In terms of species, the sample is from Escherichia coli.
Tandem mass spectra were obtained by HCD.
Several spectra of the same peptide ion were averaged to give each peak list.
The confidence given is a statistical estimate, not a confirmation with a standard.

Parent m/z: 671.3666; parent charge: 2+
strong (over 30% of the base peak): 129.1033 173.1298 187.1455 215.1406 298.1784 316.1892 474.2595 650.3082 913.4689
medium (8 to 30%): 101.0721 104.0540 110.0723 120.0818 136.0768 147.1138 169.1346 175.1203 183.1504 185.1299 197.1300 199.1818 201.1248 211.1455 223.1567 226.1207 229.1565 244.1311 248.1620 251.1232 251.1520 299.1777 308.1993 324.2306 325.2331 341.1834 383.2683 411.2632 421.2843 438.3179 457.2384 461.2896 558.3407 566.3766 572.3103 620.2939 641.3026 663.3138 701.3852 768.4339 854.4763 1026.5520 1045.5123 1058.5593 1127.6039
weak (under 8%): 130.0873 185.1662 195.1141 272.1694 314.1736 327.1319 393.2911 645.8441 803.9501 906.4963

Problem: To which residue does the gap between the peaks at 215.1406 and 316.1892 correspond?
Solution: For a gap of 101.0486, the match is threonine (T), with residue mass 101.0477.

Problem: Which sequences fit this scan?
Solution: TLTLPDNLPETK
Confidence: firm

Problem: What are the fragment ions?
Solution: y1-H2O 129.10, y1-NH3 130.09, y1 147.11, int LP-CO 183.15, a2 187.15, b2-H2O 197.13, int LP 211.15, b2 215.14, y2 248.16, b3-H2O 298.18, b3-H2O isotope 299.18, b3 316.19, int PDN 327.13, b4-H2O 411.26, y8++ 457.24, y4 474.26, y6 701.39, y8 913.47, y9 1026.55, y10 1127.60

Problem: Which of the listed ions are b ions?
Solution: b2 and b3.

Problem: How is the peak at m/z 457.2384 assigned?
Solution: The peak at m/z 457.2384 is y8++: the last 8 residues (PDNLPETK), charge 2+.

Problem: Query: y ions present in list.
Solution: y1, y2, y4, y6, y8, y9 and y10.